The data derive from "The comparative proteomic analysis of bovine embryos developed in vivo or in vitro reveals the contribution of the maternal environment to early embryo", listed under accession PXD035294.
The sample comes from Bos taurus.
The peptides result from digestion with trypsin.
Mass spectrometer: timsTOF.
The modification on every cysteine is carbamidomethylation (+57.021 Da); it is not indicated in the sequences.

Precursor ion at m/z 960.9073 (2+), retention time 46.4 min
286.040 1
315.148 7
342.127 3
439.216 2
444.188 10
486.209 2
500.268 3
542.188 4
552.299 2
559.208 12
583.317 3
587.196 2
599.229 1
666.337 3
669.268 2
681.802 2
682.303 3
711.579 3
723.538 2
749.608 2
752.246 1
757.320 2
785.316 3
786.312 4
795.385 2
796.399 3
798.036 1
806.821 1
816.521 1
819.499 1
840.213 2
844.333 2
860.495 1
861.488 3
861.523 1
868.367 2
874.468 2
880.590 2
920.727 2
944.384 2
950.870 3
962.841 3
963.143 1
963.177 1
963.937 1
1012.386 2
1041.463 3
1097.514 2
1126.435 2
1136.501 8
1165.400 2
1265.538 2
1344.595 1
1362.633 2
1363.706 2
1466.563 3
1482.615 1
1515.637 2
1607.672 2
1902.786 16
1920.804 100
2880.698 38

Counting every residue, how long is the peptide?
Length: 15 residues.

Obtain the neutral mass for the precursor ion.
1919.800 Da, the result of (m/z minus 1.00728) times 2.

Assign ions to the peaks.
439.216	y3 +YEK
552.299	y4 +L
666.337	y5 +N
795.385	y6 +E
1136.501	y9 +PED
1265.538	y10 +E
1362.633	y11 +P
681.802	y11(2+)
315.148	b2 +WQ
444.188	b3 +E
559.208	b4 +D
785.316	b6 +PE
1126.435	b9 +PED
1482.615	b12 +ENL
1344.595	y11-H2O
542.188	b4-NH3
1920.804	precursor
342.127	internal EDP
682.303	y11(2+) iso1

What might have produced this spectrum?
WQEDPEPEDENLYEK
Estimated confidence: very strong

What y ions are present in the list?
y3, y4, y5, y6, y9, y10 and y11.